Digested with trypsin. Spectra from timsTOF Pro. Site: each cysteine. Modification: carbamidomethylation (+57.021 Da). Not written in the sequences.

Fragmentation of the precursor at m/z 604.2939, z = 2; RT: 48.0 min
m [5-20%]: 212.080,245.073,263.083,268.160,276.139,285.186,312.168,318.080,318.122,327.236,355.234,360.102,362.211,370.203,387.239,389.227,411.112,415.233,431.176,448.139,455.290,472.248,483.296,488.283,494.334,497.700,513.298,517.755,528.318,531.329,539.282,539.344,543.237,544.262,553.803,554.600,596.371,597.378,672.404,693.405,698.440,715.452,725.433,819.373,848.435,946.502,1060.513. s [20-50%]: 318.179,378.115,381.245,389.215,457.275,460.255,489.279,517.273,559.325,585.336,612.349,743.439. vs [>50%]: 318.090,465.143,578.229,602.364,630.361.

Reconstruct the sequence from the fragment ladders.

Converting the precursor at m/z 604.2939 (2+) to neutral mass gives 1206.573 Da.

y ions, from the C-terminus, starting at water plus a proton (19.018):
y2 263.083: +244.065 = a mass that would fit D + E
y3 378.115: +115.032 = D
y4 465.143: +87.028 = S
y5 578.229: +113.086 = L/I
y 819.373: +241.144 = a mass that would fit L/I + Q
Final y -> MH+: 388.21 = an open gap

Starting from a proton (1.007), the b series reads from the N-terminus:
b 318.179: +317.172 = an open gap
b 389.215: +71.036 = A
b 460.255: +71.040 = A
b 517.273: +57.018 = G
b 630.361: +113.088 = L/I
b 743.439: +113.078 = L/I
b 1060.513: +317.074 = an open gap
Difference between MH+ less water and the last b ion: 129.06 = E

Joining the ladders at b 1060.513 and y 263.083: 115.01 = D

From these steps alone: {317.172}AAGLLSDDE. Mass does not tell L from I, so L stands for either.

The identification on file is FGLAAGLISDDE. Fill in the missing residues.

The gap of 317.172 is FGL, calculated 317.174.
Its calculated mass is 1206.577 Da, and the precursor gives 1206.573.

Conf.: 0.99
Marked peaks: y2 263.083; y3 378.115; y4 465.143; y5 578.229; y8 819.373; b3 318.179; b4 389.215; b5 460.255; b6 517.273; b7 630.361; b8 743.439; b11 1060.513; y2-H2O 245.073; y3-H2O 360.102; b7-H2O 612.349; b8-H2O 725.433; a6 489.279; a7 602.364; internal SDD 318.090; internal AGLI 355.234; internal ISDD 431.176